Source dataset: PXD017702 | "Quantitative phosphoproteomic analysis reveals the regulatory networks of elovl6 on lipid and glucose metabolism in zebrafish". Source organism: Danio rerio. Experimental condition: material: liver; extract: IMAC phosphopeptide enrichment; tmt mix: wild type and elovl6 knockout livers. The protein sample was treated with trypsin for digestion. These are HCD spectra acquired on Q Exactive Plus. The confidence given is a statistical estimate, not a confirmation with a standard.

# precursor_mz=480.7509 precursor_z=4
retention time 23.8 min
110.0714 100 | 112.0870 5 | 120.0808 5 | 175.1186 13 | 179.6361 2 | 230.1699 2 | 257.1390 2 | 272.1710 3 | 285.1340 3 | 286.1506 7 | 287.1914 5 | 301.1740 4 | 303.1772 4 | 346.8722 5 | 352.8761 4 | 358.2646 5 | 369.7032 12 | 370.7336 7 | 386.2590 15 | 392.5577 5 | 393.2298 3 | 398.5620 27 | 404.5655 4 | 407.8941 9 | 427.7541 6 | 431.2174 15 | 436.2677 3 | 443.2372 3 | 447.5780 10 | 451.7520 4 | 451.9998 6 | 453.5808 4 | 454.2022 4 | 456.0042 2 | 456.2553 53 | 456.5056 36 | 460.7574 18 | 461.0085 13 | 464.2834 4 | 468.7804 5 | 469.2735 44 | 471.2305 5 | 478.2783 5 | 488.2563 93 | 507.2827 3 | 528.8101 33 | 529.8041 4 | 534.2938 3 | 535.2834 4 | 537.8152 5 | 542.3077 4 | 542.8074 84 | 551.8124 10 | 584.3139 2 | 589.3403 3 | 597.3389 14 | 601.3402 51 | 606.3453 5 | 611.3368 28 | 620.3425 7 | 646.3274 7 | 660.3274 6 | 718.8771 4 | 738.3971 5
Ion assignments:
y(1) +R: 175.1186
y(2) +Q: 303.1772
y(4) +GQ: 488.2563
y(5) +L: 601.3402
y(5) 2+: 301.1740
y(6) +H: 738.3971
y(6) 2+: 369.7032
y(7) 2+ +F: 443.2372
b(1) +[+229.1629]-G: 287.1914
b(2) +V: 386.2590
b(5) 2+ +PTR: 370.7336
b(6) 2+ +N: 427.7541
b(9) 2+ +T[+79.9663]FH: 660.3274
y(2)-NH3: 286.1506
y(4)-NH3: 471.2305
y(5)-NH3: 584.3139
y(12)-H3PO4 2+: 718.8771
b(7)-H3PO4 2+: 469.2735
b(8)-H3PO4 2+: 542.8074
b(9)-H3PO4 2+: 611.3368
a(2): 358.2646
precursor-H3PO4 4+: 456.2553
FH-CO internal: 257.1390
FH internal: 285.1340
Imm-H: 110.0714
Imm-R-NH3: 112.0870
Imm-F: 120.0808
intact tag: 230.1699
precursor-H3PO4 4+ 13C: 456.5056
Likeliest peptide: [+229.1629]-GVPTRNT[+79.9663]FHLGQQR - good, 95%
Theoretical neutral mass: 1918.9730 Da
Matched intensity: 71%
Bonds covered: 10 of 13
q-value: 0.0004
From protein: MAP/microtubule affinity-regulating kinase 3 (mark2b, A0A8M3BAY8)
Organism: Danio rerio
Precursor neutral mass: 1918.974 Da
Residues the ladder does not order: P3-R5, G11-Q12